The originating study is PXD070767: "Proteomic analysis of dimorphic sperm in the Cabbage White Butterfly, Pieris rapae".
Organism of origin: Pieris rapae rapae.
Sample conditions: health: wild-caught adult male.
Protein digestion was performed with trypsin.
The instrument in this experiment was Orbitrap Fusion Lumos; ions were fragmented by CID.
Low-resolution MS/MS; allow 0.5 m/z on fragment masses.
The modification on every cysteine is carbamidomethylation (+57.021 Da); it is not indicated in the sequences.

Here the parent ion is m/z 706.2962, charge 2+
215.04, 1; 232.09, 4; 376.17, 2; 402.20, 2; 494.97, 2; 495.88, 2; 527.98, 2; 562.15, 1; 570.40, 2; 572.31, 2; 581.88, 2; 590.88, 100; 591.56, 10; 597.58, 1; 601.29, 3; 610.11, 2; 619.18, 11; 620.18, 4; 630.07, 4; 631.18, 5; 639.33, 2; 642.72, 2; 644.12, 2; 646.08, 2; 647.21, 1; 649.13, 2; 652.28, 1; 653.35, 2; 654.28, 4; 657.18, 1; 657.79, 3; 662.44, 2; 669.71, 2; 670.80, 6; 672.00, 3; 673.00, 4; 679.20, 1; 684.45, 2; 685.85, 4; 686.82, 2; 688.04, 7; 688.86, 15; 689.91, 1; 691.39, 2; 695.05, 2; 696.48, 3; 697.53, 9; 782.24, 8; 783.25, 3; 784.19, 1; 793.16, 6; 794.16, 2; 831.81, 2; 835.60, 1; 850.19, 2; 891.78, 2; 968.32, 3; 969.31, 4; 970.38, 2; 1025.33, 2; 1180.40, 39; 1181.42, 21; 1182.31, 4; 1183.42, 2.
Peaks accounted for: y5 = 619.18, y6 +Y = 782.24, y7 +W = 968.32, y9 +PD = 1180.40, y9^2+ = 590.88, y10^2+ +C = 670.80, b2 +AC = 232.09, b5 +PDW = 630.07, b6 +Y = 793.16, prec-H2O^2+ = 697.53, y5 isotope = 620.18, y6 isotope = 783.25, b6 isotope = 794.16, y9 isotope = 1181.42
Putative peptide: ACPDWYGCNLR
Chance of being right: 0.99
Modifications: only the fixed ones; Molecular formula: C60H86N18O18S2; Cleavages seen: 5 of 10; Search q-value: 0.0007; Precursor neutral mass: 1410.578 Da; Residues whose order the peaks leave open: P3-D4, G7-R11